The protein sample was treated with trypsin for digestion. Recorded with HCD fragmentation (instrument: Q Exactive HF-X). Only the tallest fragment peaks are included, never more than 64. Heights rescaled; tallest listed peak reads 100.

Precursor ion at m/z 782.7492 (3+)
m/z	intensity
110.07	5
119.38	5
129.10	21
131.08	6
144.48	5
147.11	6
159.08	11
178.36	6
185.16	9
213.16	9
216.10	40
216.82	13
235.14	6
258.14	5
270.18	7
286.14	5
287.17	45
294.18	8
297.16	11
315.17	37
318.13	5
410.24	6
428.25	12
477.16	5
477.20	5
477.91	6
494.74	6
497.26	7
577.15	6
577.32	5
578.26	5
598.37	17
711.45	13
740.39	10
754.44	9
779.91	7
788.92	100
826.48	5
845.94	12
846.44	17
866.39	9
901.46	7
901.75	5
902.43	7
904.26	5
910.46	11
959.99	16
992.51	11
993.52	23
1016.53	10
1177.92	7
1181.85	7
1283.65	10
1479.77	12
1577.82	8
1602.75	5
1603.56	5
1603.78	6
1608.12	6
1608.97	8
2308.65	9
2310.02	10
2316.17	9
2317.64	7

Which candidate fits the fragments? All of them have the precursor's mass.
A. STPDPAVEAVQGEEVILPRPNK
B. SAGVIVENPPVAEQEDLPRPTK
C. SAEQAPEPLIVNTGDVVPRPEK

It's B: SAGVIVENPPVAEQEDLPRPTK.

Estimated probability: 0.99
Fragment assignments: y(1)-H2O at 129.10, a(2) at 131.08, y(1) at 147.11, b(2) at 159.08, internal-VI-CO at 185.16, internal-VI at 213.16, b(3) at 216.10, internal-GVI at 270.18, a(4) at 287.17, internal-PPV at 294.18, b(4)-H2O at 297.16, b(4) at 315.17, b(5)-H2O at 410.24, b(5) at 428.25, y(5) at 598.37, y(6) at 711.45, y(13)^2+ at 740.39, y(14)-H2O^2+ at 779.91, y(14)^2+ at 788.92, y(7) at 826.48, y(15)^2+ at 845.94, y(15)^2+ iso1 at 846.44, y(16)-H2O^2+ at 901.46, y(16)^2+ at 910.46, y(17)^2+ at 959.99, b(19)-H2O^2+ at 992.51, y(18)^2+ at 1016.53, y(11) at 1283.65, y(13) at 1479.77